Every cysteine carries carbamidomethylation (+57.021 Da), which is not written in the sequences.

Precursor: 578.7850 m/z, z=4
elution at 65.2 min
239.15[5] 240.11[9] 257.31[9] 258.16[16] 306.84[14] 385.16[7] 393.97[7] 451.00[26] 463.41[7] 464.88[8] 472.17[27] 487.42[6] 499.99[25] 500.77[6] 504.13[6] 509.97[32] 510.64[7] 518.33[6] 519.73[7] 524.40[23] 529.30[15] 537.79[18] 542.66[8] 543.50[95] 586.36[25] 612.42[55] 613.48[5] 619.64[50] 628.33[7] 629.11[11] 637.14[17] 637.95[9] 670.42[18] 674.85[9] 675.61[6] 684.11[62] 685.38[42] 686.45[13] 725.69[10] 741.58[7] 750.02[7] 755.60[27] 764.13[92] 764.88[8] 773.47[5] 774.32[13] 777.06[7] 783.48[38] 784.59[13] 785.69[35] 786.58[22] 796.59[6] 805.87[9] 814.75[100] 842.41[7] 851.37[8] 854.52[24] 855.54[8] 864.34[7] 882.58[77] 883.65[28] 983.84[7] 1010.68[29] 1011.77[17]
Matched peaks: 258.16 -> y5²⁺ | 612.42 -> y6 +P | 306.84 -> y6²⁺ | 725.69 -> y7 +L | 796.59 -> y8 +A | 619.64 -> y12²⁺ | 684.11 -> y13²⁺ +E | 764.13 -> y14²⁺ +C | 509.97 -> y14³⁺ | 814.75 -> y15²⁺ +T | 543.50 -> y15³⁺ | 586.36 -> b6 | 685.38 -> b7 +V | 393.97 -> b8²⁺ +T | 851.37 -> b16²⁺ | 750.02 -> b14-H2O²⁺ | 785.69 -> b15-H2O²⁺ | 613.48 -> y6 isotope | 686.45 -> b7 isotope
Putative peptide: KDDGGIVTCEAQNQALPSGHSK (highly likely)
Modified residues: only the fixed ones | Formula: C94H154N30O36S | Calculated monoisotopic mass: 2311.0863 Da | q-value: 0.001 | Source protein: Cell adhesion molecule 4 (CADM4, F1N646) | Species: Bos taurus | Order not shown by the fragments: K1-I6, A11-Q14, S18-K22

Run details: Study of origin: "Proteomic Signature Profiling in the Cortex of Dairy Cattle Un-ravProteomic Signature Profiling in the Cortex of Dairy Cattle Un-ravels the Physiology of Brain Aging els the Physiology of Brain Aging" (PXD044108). Species: Bos taurus. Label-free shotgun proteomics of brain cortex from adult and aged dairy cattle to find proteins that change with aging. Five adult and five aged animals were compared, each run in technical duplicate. Conditions of this sample: material: brain cortex; health: healthy; treatment: adult (7-12 years). The digesting enzyme was trypsin. Measured on LTQ Orbitrap (CID). Low-resolution MS/MS; allow 0.5 m/z on fragment masses.